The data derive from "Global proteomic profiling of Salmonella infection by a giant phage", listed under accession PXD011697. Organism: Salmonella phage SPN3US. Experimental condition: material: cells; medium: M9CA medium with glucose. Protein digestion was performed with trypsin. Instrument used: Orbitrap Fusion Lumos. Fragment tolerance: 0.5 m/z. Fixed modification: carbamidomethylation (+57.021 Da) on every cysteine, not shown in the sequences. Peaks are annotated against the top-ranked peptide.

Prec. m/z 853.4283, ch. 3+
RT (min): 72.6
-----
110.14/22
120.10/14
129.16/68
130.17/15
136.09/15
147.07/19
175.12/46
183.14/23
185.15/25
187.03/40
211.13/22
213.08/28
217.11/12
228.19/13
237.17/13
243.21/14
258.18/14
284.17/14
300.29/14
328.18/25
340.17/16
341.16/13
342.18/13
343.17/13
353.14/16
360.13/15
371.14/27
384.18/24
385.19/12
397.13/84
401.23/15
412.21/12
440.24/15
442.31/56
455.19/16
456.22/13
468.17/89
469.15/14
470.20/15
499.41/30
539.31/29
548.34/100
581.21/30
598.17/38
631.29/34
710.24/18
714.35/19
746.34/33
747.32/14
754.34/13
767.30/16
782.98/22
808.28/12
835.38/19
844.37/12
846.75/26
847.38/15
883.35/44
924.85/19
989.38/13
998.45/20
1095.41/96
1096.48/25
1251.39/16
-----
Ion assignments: 175.12 is y1 +R, 401.23 is y3 +LL, 631.29 is y5 +TE, 746.34 is y6 +D, 883.35 is y7 +H, 442.31 is y7^2, 998.45 is y8 +D, 1095.41 is y9 +P, 548.34 is y9^2, 782.98 is y14^2, 598.17 is y16^3 +VK, 924.85 is y17^2 +G, 989.38 is y18^2 +E, 211.13 is b2 +[-17.0265]-QV, 340.17 is b3 +E, 397.13 is b4 +G, 468.17 is b5 +A, 581.21 is b6 +L, 710.24 is b7 +E, 767.30 is b8 +G, 183.14 is a2, 384.18 is y3-NH3 or b8^2, 110.14 is imm. H, 469.15 is b5+i, 747.32 is y6+i, 1096.48 is y9+i
Plausible peptides:
* [-17.0265]-QVEGALEGVKPDASVPDHDTELLR (0.99)
Modifications: cyclisation to pyroglutamate on the N-terminus
Molecular formula: C110H176N30O40
Error: -1.1 ppm
Precursor neutral mass: 2557.263 Da